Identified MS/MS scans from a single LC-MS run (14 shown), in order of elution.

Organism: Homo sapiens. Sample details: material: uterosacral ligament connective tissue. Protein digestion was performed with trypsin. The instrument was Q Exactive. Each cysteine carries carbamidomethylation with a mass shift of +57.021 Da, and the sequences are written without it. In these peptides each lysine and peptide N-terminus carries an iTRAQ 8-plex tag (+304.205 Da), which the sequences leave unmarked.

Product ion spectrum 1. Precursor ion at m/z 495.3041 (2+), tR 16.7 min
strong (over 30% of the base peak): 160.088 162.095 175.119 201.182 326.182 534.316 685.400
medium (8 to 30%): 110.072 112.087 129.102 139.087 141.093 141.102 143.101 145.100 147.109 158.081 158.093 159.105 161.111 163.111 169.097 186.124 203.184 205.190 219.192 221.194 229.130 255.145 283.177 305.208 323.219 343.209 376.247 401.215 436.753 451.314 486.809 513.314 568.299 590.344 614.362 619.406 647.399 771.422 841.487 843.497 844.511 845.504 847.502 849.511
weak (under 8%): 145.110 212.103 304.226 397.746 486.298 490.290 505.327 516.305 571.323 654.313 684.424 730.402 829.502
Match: ATGIPAR
Chance of being right: 90%
Chemical formula: C36[13C]7H76N13[15N]O12
Intensity explained: 30%
Residues the ladder does not order: P5-A6
Ions assigned:
- 112.09: R-NH3 immonium
- 158.09: y1-NH3
- 175.12: y1
- 229.13: y2-NH3
- 326.18: y3-NH3
- 343.21: y3
- 376.25: b1
- 486.30: precursor-H2O^2+
- 513.31: y5
- 516.31: b3-H2O
- 534.32: b3
- 614.36: y6
- 619.41: a4
- 647.40: b4

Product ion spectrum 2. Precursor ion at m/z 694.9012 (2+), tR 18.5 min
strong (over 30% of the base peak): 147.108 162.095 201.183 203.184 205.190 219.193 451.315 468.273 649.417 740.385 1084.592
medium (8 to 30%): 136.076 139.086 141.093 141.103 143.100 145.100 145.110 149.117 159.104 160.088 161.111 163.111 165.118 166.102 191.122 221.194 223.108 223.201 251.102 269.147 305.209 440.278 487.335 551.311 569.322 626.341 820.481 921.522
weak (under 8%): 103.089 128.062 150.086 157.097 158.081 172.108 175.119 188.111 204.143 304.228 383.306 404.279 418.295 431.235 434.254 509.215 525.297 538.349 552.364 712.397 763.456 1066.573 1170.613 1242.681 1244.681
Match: YTGNPTK
Chance of being right: 99%
Chemical formula: C48[13C]14H101N15[15N]2O18
Intensity explained: 25%
Residues the ladder does not order: none
Ions assigned:
- 136.08: Y immonium
- 305.21: whole tag
- 440.28: a1
- 451.32: y1
- 468.27: b1
- 551.31: b2-H2O
- 552.36: y2
- 569.32: b2
- 626.34: b3
- 649.42: y3
- 740.39: b4
- 763.46: y4
- 820.48: y5
- 921.52: y6

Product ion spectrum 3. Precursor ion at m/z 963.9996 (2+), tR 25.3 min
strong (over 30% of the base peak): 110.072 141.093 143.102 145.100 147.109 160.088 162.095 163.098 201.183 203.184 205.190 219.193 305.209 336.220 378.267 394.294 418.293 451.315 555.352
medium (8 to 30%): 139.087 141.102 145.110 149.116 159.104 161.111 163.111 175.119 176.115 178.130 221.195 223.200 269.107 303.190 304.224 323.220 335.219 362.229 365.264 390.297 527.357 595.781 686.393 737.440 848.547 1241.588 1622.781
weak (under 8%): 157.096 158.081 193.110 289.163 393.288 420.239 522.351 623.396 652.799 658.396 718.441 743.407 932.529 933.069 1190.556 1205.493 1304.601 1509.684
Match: IHMGSCAENTAK
Chance of being right: 99%
Chemical formula: C66[13C]14H135N23[15N]2O25S2
Intensity explained: 25%
Residues the ladder does not order: S5-E8
Ions assigned:
- 110.07: H immonium
- 305.21: whole tag
- 390.30: a1
- 418.29: b1
- 451.32: y1
- 522.35: y2
- 527.36: a2
- 555.35: b2
- 595.78: b8^2+
- 623.40: y3
- 652.80: b9^2+
- 658.40: a3
- 686.39: b3
- 737.44: y4
- 743.41: b4
- 1190.56: b8
- 1241.59: y9
- 1304.60: b9
- 1509.68: y11

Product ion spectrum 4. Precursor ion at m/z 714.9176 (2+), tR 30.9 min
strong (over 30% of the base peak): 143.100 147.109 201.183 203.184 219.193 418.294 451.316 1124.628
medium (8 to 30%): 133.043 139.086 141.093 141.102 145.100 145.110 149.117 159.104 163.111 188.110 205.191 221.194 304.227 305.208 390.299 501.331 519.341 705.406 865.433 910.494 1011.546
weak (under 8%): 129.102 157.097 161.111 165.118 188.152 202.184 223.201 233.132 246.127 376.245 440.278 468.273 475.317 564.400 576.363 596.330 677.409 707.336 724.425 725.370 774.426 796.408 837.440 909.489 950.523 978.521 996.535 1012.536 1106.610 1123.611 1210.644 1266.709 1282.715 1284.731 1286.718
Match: LTGECLK
Chance of being right: 98%
Chemical formula: C48[13C]14H109N15[15N]2O18S
Intensity explained: 30%
Residues the ladder does not order: none
Ions assigned:
- 133.04: C(cam) immonium
- 305.21: whole tag
- 390.30: a1
- 418.29: b1
- 451.32: y1
- 501.33: b2-H2O
- 519.34: b2
- 564.40: y2
- 576.36: b3
- 677.41: a4
- 705.41: b4
- 724.43: y3
- 837.44: a5
- 865.43: b5
- 910.49: y5
- 950.52: a6
- 978.52: b6
- 1011.55: y6

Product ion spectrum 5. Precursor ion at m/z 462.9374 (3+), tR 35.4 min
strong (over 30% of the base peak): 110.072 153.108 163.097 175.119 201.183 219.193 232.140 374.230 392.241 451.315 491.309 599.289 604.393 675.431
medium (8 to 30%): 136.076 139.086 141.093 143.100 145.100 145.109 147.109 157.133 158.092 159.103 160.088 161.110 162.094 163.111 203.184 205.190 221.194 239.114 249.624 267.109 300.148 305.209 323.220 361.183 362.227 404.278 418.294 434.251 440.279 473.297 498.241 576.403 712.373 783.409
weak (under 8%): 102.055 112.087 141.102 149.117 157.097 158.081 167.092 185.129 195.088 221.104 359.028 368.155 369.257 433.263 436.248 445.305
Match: SVLALTHEGR
Chance of being right: 99%
Chemical formula: C53[13C]7H103N18[15N]O18
Intensity explained: 51%
Residues the ladder does not order: none
Ions assigned:
- 102.06: E immonium
- 110.07: H immonium
- 112.09: R-NH3 immonium
- 157.13: internal-LA-CO
- 158.09: y1-NH3
- 175.12: y1
- 185.13: internal-LA
- 221.10: internal-TH-H2O
- 232.14: y2
- 239.11: internal-TH
- 249.62: y4^2+
- 267.11: internal-HE
- 300.15: y5^2+
- 361.18: y3
- 368.16: internal-THE
- 392.24: b1
- 473.30: b2-H2O
- 491.31: b2
- 498.24: y4
- 576.40: a3
- 599.29: y5
- 604.39: b3
- 675.43: b4
- 712.37: y6
- 783.41: y7

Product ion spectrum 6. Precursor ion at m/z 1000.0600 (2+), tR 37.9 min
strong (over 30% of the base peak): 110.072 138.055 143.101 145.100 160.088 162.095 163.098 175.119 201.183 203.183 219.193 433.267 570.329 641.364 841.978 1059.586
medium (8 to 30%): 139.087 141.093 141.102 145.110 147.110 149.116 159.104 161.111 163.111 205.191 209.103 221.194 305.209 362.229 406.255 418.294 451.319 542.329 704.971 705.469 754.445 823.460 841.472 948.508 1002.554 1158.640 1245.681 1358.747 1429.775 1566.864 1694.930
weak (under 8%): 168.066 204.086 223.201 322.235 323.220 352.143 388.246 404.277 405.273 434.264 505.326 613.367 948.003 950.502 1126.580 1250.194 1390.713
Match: QHALSVGPQTTTLSVR
Chance of being right: 99%
Chemical formula: C79[13C]7H147N26[15N]O27
Intensity explained: 34%
Residues the ladder does not order: P8-V15
Ions assigned:
- 110.07: H immonium
- 175.12: y1
- 305.21: whole tag
- 405.27: a1
- 433.27: b1
- 542.33: a2
- 570.33: b2
- 613.37: a3
- 641.36: b3
- 754.45: b4
- 823.46: b5-H2O
- 841.47: b5
- 1002.55: y9
- 1059.59: y10
- 1158.64: y11
- 1245.68: y12
- 1358.75: y13
- 1429.78: y14
- 1566.86: y15

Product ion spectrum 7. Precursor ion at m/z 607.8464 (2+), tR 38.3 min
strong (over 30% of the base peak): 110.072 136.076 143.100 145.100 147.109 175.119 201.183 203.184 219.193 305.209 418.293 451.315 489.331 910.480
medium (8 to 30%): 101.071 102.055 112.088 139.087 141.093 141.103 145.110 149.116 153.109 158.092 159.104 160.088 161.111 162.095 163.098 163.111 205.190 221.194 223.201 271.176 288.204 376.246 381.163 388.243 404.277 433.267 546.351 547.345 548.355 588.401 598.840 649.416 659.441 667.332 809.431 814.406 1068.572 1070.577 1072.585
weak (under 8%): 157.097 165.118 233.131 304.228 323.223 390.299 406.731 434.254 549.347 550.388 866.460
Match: TCTFILR
Chance of being right: 90%
Chemical formula: C47[13C]7H91N14[15N]O14S
Intensity explained: 13%
Residues the ladder does not order: C2-T3
Ions assigned:
- 112.09: R-NH3 immonium
- 158.09: y1-NH3
- 175.12: y1
- 271.18: y2-NH3
- 288.20: y2
- 548.36: y4
- 598.84: precursor-H2O^2+
- 667.33: b3
- 809.43: y6
- 814.41: b4

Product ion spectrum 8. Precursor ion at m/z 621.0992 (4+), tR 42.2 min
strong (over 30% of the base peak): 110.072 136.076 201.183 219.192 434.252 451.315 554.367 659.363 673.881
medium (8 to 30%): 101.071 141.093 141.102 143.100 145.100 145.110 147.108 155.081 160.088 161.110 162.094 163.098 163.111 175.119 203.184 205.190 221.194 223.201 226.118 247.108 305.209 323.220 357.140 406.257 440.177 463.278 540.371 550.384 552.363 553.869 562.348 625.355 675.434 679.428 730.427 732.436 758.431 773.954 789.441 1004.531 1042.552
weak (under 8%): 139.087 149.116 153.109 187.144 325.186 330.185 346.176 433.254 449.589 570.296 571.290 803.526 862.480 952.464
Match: EPQVYTLPPSRDELTK
Chance of being right: 99%
Chemical formula: C97[13C]14H181N27[15N]2O34
Intensity explained: 39%
Residues the ladder does not order: P2-Q3, Y5-T6, P9-L14
Ions assigned:
- 101.07: Q immonium
- 136.08: Y immonium
- 305.21: whole tag
- 325.19: internal-PQV
- 406.26: a1
- 434.25: b1
- 449.59: y9^3+
- 451.32: y1
- 552.36: y2
- 625.36: y8^2+
- 659.36: b3
- 673.88: y9^2+
- 730.43: y10^2+
- 758.43: b4
- 862.48: y12^2+
- 1004.53: b6-H2O

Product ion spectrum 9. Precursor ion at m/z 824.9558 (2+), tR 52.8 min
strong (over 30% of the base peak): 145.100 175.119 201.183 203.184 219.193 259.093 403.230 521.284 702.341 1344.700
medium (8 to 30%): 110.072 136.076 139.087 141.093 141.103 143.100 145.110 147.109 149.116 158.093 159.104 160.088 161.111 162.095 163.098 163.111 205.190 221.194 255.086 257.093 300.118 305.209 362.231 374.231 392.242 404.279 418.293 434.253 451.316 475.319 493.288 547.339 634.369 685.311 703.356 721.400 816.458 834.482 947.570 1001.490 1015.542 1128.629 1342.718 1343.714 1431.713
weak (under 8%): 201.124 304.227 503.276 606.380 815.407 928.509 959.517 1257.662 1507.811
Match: SEISLLPSDIDR
Chance of being right: 99%
Chemical formula: C64[13C]7H121N18[15N]O25
Intensity explained: 32%
Residues the ladder does not order: P7-D9, I10-D11
Ions assigned:
- 158.09: y1-NH3
- 175.12: y1
- 300.12: internal-PSD
- 392.24: b1
- 403.23: y3
- 493.29: a2
- 503.28: b2-H2O
- 521.28: b2
- 606.38: a3
- 634.37: b3
- 685.31: y6-NH3
- 702.34: y6
- 721.40: b4
- 834.48: b5
- 928.51: y8
- 947.57: b6
- 1015.54: y9
- 1128.63: y10
- 1257.66: y11

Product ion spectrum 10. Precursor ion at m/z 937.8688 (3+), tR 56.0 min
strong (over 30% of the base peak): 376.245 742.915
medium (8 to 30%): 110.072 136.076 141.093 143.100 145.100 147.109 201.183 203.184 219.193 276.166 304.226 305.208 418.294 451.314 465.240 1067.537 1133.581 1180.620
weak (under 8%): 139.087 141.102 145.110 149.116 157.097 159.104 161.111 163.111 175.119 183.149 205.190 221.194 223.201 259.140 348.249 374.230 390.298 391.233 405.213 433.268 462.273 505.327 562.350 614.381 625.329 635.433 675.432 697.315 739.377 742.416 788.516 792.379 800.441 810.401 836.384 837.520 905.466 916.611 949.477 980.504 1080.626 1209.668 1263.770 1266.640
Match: APPPVAYNPIHSPSYPLAALK
Chance of being right: 90%
Chemical formula: C119[13C]14H207N31[15N]2O33
Intensity explained: 19%
Residues the ladder does not order: P2-A6, Y7-S12, P13-Y15, P16-A18, A19-L20
Ions assigned:
- 110.07: H immonium
- 136.08: Y immonium
- 305.21: whole tag
- 348.25: a1
- 376.25: b1
- 451.31: y1
- 635.43: y3
- 837.52: b6
- 916.61: y6
- 1209.67: y20-H2O^2+
- 1263.77: y9

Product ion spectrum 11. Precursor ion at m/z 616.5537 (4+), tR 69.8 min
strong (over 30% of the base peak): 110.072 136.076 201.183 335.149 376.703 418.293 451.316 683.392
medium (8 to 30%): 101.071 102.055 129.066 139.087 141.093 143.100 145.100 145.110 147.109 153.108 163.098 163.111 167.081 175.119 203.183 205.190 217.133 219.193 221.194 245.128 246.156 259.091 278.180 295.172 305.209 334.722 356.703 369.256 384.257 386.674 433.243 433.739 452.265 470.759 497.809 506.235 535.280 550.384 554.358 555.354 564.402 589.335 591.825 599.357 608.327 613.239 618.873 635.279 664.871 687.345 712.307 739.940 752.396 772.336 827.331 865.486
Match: FHYLPFLPSTEDVYDCR
Chance of being right: 99%
Chemical formula: C107[13C]7H163N26[15N]O32S
Intensity explained: 35%
Residues the ladder does not order: F1-H2, P5-E11, Y14-D15
Ions assigned:
- 102.06: E immonium
- 110.07: H immonium
- 136.08: Y immonium
- 175.12: y1
- 295.17: b2^2+
- 305.21: whole tag
- 335.15: y2
- 376.70: b3^2+
- 433.24: b4^2+
- 589.34: b2
- 613.24: y4
- 712.31: y5
- 752.40: b3
- 827.33: y6
- 865.49: b4

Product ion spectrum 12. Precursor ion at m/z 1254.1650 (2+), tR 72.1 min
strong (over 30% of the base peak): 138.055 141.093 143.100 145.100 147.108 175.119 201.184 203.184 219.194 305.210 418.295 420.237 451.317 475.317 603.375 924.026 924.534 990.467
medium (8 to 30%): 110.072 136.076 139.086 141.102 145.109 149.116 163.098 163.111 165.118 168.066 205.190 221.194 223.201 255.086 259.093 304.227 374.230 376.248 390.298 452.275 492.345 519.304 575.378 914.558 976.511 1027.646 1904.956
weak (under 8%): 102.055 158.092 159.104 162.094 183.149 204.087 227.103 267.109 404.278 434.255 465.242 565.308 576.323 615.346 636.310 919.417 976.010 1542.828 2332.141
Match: IGQPTLLLYVDAGPETMTQR
Chance of being right: 90%
Chemical formula: C104[13C]7H183N28[15N]O34S
Intensity explained: 31%
Residues the ladder does not order: P4-L6, L8-D11, G13-E15, T16-Q19
Ions assigned:
- 102.06: E immonium
- 136.08: Y immonium
- 158.09: y1-NH3
- 175.12: y1
- 305.21: whole tag
- 390.30: a1
- 418.30: b1
- 475.32: b2
- 575.38: a3
- 603.38: b3
- 636.31: y5
- 914.56: b6
- 919.42: y8
- 990.47: y9
- 1027.65: b7
- 1904.96: y17

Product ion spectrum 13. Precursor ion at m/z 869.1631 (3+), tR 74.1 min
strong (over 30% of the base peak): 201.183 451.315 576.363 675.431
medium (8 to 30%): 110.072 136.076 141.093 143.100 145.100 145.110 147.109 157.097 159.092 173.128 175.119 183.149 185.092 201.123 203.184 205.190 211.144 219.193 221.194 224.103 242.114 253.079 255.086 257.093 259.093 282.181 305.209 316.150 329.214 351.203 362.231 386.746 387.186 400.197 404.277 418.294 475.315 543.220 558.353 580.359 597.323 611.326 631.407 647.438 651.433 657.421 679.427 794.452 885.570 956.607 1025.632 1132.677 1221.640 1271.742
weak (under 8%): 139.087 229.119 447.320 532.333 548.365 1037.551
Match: GLTVPIASIDIPSGWDVEK
Chance of being right: 99%
Chemical formula: C105[13C]14H193N27[15N]2O35
Intensity explained: 63%
Residues the ladder does not order: P5-I6, S8-D10, P12-S13, G14-W15
Ions assigned:
- 157.10: internal-PS-CO
- 159.09: W immonium
- 173.13: internal-TV-CO
- 183.15: internal-PI-CO
- 185.09: internal-PS
- 201.12: internal-TV
- 211.14: internal-PI
- 224.10: internal-PSG-H2O
- 229.12: internal-ID
- 242.11: internal-PSG
- 282.18: internal-PIA
- 305.21: whole tag
- 316.15: internal-SID
- 362.23: b1
- 387.19: internal-ASID
- 447.32: a2
- 451.32: y1
- 475.32: b2
- 543.22: internal-PSGWD
- 548.37: a3
- 558.35: b3-H2O
- 576.36: b3
- 580.36: y2
- 597.32: internal-PIASID
- 611.33: y8^2+
- 647.44: a4
- 657.42: b4-H2O
- 675.43: b4
- 679.43: y3
- 794.45: y4
- 885.57: b6
- 956.61: b7
- 1025.63: b8-H2O
- 1037.55: y6
- 1221.64: y8
- 1271.74: b10

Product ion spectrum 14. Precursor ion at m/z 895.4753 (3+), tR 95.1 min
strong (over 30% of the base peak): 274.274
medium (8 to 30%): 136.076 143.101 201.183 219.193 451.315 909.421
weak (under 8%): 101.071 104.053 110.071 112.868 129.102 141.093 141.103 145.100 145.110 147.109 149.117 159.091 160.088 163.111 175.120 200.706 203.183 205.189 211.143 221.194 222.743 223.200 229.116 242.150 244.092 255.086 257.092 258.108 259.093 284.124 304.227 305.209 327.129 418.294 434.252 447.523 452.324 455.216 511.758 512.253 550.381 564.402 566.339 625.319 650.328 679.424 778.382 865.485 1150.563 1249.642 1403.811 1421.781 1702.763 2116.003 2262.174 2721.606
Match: ETDQMLQVLQESLGELDK
Chance of being right: 99%
Chemical formula: C101[13C]14H194N28[15N]2O40S
Intensity explained: 20%
Residues the ladder does not order: T2-D3, L6-Q7, V8-L13, G14-E15
Ions assigned:
- 101.07: Q immonium
- 104.05: M immonium
- 305.21: whole tag
- 434.25: b1
- 451.32: y1
- 566.34: y2
- 650.33: b3
- 679.42: y3
- 778.38: b4
- 865.49: y5
- 909.42: b5
- 1150.56: b7